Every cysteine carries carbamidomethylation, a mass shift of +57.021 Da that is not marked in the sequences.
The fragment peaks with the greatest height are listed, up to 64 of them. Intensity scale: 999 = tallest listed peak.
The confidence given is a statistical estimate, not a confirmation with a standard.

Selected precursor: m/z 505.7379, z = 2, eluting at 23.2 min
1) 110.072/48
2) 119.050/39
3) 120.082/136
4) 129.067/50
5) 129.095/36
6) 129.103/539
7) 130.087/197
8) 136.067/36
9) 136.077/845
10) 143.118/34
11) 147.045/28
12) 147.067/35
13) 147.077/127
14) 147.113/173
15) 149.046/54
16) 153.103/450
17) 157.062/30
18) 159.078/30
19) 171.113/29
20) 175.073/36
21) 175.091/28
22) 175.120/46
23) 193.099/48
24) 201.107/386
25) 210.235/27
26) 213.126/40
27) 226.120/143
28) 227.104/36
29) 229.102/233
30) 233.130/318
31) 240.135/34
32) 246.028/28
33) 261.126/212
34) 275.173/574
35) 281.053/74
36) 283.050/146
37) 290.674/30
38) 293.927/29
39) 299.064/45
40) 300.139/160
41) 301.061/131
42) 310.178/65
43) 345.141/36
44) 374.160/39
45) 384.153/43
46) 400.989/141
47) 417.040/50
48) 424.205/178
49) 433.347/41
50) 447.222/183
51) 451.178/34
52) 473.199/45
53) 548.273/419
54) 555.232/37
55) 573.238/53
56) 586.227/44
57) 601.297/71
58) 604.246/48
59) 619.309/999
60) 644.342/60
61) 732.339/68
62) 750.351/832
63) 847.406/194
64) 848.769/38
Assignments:
147.113	y1 +K
275.173	y3 +GA
447.222	y5 +GD
548.273	y6 +T
619.309	y7 +A
750.351	y8 +M
847.406	y9 +P
424.205	y9 2+
261.126	b2 +YP
129.103	y1-H2O
130.087	y1-NH3
601.297	y7-H2O
732.339	y8-H2O
374.160	b3-H2O
233.130	a2
129.067	internal GA
159.078	internal TG
201.107	internal PM-CO
229.102	internal PM
300.139	internal PMA
345.141	internal ATGD
573.238	internal PMATGD
136.077	Imm-Y
Plausible peptides:
#1 YPMATGDGAK: very high
Modified residues: none
Theoretical neutral mass: 1009.4539 Da
Mass error: +7.3 ppm
Observed mass: 1009.461 Da
Order taken from the database: G6-D7, G8-A9

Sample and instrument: The sample material stems from Homo sapiens. Fragment ions were generated by HCD.